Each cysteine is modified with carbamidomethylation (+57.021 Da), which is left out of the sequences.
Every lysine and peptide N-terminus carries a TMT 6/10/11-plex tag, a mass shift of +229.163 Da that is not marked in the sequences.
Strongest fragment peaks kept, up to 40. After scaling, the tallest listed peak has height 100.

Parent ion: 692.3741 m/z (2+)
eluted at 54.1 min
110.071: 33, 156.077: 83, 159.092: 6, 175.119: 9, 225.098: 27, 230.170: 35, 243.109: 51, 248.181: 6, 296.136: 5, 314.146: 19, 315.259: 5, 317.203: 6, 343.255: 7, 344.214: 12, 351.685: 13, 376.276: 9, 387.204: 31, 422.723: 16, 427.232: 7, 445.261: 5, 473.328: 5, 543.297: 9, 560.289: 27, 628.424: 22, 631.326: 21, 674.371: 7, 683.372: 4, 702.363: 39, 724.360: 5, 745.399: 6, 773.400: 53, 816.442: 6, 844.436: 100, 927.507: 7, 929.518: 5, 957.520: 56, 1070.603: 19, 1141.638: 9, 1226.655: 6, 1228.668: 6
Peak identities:
H immonium 110.071
y1 156.077
y2-H2O 225.098
whole tag 230.170
y2 243.109
y3-H2O 296.136
y3 314.146
b1 344.214
y4 427.232
b2 445.261
b3 560.289
b4 631.326
a5 674.371
p-H2O^2+ 683.372
b5 702.363
a6 745.399
b6 773.400
a7 816.442
b7 844.436
b8 957.520
b9 1070.603
b10 1141.638
b11 1228.668
Sequences that fit:
- NTDAAAALLASH	0.99
Formula: C56[13C]4H99N16[15N]O20; Monoisotopic mass: 1382.7357 Da; Explained intensity: 79%; Bonds covered: 11 of 11; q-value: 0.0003; Measured neutral mass: 1382.734 Da; Order taken from the database: none

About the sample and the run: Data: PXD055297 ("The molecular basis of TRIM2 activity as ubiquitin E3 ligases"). Species listed for the study: Homo sapiens and Mus musculus. Conditions of this sample: method: TMT isobaric labelling, high pH reversed-phase fractionation, nanoLC-MS/MS DDA; fraction: fraction 10. Digest: trypsin. Fragmentation = HCD.